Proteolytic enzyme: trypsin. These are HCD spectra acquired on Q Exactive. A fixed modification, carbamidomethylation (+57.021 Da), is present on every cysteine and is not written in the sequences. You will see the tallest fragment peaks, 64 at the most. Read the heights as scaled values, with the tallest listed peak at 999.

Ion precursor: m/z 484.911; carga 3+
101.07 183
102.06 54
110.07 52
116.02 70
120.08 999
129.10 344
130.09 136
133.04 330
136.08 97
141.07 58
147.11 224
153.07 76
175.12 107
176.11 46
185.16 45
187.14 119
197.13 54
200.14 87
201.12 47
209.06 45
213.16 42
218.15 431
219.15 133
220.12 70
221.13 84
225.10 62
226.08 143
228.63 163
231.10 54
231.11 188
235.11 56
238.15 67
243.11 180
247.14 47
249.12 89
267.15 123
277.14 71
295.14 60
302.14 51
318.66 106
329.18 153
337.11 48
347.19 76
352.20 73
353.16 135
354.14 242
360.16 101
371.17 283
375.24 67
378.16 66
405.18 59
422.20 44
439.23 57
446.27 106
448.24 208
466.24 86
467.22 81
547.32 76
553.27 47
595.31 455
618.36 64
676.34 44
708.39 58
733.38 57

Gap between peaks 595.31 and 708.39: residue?
Between the peaks lies a gap of 113.08, matching leucine or isoleucine (L/I), for which the residue mass is 113.08.

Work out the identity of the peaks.
y1 (147.11), y2 (218.15), y3 (347.19), y4 (448.24), y5 (595.31), y6 (708.39), b2 (243.11), b3 (371.17), y1-H2O (129.10), y1-NH3 (130.09), y2-H2O (200.14), y2-NH3 (201.12), y3-H2O (329.18), b2-H2O (225.10), b2-NH3 (226.08), b3-H2O (353.16), b3-NH3 (354.14), b4-H2O (466.24), b4-NH3 (467.22), a1 (101.07), FT-CO internal (221.13), TE internal (231.10), FT-H2O internal (231.11), FT internal (249.12), TEA internal (302.14), FTE-H2O internal (360.16), FTE internal (378.16), imm. E (102.06), imm. F (120.08), imm. C(cam) (133.04)

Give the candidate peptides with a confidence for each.
QNQICTIFTEAK
Probability correct: 99%
Other candidates: none

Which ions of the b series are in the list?
b2 and b3.

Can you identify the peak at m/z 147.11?
The ion y1 accounts for m/z 147.11: the last residue (K), charge 1+.